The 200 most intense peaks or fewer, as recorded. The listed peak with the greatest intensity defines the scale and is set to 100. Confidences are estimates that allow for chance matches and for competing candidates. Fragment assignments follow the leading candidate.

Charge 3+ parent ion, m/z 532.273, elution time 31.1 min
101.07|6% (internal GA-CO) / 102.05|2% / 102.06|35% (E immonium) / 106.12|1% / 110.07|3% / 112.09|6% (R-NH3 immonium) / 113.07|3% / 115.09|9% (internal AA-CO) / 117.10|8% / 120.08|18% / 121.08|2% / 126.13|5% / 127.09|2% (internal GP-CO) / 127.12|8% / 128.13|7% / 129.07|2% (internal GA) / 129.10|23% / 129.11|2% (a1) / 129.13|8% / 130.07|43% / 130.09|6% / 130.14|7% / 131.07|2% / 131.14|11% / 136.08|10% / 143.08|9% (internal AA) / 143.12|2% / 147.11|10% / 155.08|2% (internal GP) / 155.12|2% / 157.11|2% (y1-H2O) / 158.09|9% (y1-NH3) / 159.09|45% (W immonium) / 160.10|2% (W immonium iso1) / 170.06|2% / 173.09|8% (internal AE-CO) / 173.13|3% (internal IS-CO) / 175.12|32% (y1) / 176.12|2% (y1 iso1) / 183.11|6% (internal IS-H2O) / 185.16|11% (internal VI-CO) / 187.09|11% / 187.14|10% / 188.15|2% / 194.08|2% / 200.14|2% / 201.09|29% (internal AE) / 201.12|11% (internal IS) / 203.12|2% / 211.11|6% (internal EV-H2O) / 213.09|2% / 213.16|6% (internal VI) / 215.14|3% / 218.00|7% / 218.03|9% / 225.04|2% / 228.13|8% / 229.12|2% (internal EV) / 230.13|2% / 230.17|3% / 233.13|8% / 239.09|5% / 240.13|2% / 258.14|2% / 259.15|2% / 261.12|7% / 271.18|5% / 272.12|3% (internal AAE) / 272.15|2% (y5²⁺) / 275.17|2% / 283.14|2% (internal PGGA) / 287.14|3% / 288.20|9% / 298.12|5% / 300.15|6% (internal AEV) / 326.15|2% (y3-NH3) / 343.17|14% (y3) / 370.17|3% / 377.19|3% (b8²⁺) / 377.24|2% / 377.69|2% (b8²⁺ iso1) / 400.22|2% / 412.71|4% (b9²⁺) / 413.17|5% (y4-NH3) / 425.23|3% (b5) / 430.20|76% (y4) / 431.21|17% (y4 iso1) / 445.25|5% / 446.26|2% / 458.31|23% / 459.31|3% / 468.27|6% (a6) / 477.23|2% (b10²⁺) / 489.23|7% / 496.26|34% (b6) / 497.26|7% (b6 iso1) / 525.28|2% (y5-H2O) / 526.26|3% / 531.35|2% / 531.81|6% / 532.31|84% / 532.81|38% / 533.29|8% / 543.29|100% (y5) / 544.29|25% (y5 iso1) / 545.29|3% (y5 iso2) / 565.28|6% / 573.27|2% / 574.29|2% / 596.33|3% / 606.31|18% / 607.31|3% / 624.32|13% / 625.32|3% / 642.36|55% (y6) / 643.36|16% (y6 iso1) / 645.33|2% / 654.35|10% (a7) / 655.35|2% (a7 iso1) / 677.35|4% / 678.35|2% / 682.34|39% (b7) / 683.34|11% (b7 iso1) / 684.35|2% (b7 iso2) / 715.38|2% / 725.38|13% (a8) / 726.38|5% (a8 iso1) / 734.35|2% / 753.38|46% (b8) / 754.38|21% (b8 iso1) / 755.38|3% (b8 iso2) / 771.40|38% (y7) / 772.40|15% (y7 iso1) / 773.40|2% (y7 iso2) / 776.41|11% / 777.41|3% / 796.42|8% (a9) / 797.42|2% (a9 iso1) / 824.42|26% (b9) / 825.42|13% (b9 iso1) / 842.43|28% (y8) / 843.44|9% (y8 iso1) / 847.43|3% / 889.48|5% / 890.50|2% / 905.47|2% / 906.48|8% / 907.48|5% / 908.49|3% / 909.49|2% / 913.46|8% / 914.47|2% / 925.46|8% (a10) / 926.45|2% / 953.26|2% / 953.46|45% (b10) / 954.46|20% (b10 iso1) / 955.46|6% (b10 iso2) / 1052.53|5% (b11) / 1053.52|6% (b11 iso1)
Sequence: RGPGGAWAAEVISN(-17.03)AR
Chance of being right: 75%

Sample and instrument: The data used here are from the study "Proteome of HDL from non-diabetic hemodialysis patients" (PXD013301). Taxonomy: Homo sapiens. Conditions of this sample: material: HDL from plasma; clinical group: hemodialysis, non-diabetic. The proteins underwent trypsin digestion. MS/MS acquired on Q Exactive.